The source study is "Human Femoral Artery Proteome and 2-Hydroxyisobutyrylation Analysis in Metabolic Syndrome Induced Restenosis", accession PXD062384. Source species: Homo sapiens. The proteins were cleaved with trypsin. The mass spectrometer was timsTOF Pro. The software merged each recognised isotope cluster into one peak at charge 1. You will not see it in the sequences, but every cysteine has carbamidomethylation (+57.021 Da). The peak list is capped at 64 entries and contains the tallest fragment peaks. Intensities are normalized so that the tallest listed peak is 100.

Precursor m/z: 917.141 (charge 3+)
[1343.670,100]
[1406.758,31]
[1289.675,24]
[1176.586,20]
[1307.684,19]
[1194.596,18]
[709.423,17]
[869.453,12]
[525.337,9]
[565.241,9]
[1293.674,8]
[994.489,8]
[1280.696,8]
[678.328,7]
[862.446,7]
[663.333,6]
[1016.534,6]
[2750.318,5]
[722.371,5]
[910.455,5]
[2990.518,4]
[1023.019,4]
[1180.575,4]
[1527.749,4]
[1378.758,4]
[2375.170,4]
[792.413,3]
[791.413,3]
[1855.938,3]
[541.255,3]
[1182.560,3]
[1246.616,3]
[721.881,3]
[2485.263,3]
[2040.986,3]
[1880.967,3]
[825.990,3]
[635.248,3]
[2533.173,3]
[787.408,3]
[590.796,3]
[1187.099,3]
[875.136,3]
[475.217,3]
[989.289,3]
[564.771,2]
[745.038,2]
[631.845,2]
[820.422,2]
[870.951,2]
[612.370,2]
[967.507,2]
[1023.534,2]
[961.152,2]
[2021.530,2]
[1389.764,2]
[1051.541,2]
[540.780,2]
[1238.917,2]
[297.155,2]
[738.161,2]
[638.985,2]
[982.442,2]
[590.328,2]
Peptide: LLEPHCFPLSLVPTEFCPSPPALK
Confidence: 90%
Next best: none
Monoisotopic mass: 2748.4019 Da; Share of listed intensity explained: 67%; Bonds covered: 11 of 23; Protein match: Complement component C7 (C7, P10643); Position in protein: 555-578; Taxon: Homo sapiens
Ions assigned: y5 at 525.337 | y6 at 612.370 | y7 at 709.423 | y8 at 869.453 | y9 at 1016.534 | y11 at 1246.616 | y12 at 1343.670 | y13 2+ at 721.881 | b5 at 590.328 | b8 at 994.489 | b10 at 1194.596 | b11 at 1307.684 | b12 at 1406.758 | b16 at 1880.967 | b17 at 2040.986 | y10-NH3 2+ at 564.771 | y12-H2O 2+ at 663.333 | b10-H2O at 1176.586 | b11-H2O at 1289.675 | a12 at 1378.758 | int. PTEF at 475.217 | int. PTEFC at 635.248